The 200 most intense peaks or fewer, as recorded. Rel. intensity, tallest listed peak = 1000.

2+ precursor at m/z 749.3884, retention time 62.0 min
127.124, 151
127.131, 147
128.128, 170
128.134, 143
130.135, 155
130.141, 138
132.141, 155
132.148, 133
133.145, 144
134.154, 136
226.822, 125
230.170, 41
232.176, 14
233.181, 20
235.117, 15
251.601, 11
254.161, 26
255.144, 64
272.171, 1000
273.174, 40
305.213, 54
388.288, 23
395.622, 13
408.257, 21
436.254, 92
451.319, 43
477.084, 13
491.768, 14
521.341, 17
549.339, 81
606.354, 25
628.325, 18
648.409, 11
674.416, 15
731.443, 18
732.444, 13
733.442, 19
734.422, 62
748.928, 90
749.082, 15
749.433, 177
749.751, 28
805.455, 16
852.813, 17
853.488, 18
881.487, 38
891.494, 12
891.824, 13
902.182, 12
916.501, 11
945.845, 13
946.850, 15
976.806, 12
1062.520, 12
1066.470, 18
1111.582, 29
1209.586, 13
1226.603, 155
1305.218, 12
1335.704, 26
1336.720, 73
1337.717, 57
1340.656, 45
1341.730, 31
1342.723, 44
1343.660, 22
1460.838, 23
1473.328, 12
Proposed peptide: (+304.21)-MIGQFTEDPR (0.99)
Modifications: a TMTpro tag on the N-terminus; Calculated mass: 1496.7618 Da; Error: +0.3 ppm; Bond coverage: 7 of 9; From protein: Thiamine-monophosphate kinase (thiL, Q6MP56); Location: 286-295; Organism: Bdellovibrio bacteriovorus; Neutral mass: 1496.762 Da
Fragment matches: 127.124 [tag reporter] | 127.131 [tag reporter] | 128.128 [tag reporter] | 128.134 [tag reporter] | 130.135 [tag reporter] | 130.141 [tag reporter] | 132.141 [tag reporter] | 132.148 [tag reporter] | 133.145 [tag reporter] | 134.154 [tag reporter] | 254.161 [y2-18] | 255.144 [y2-17] | 272.171 [y2] | 273.174 [y2 isotope] | 305.213 [whole tag] | 408.257 [a1] | 436.254 [b1] | 521.341 [a2] | 549.339 [b2] | 606.354 [b3] | 734.422 [b4] | 853.488 [a5] | 881.487 [b5] | 1062.520 [y9] | 1111.582 [b7] | 1209.586 [b8-17] | 1226.603 [b8]

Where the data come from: The biological material was derived from Bdellovibrio bacteriovorus HD100. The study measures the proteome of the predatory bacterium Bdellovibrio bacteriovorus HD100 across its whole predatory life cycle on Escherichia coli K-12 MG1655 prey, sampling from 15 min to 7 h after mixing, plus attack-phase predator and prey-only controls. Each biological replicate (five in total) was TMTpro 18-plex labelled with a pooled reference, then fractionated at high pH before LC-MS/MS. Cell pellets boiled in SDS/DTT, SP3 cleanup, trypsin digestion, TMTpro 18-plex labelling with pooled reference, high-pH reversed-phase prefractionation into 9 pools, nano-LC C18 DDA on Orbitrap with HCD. Sample details: strain: HD100 and K-12 MG1655; material: cell pellet; genotype: wild type; medium: Ca/HEPES buffer. Digestion enzyme: trypsin. Instrument of acquisition: Orbitrap Fusion Lumos.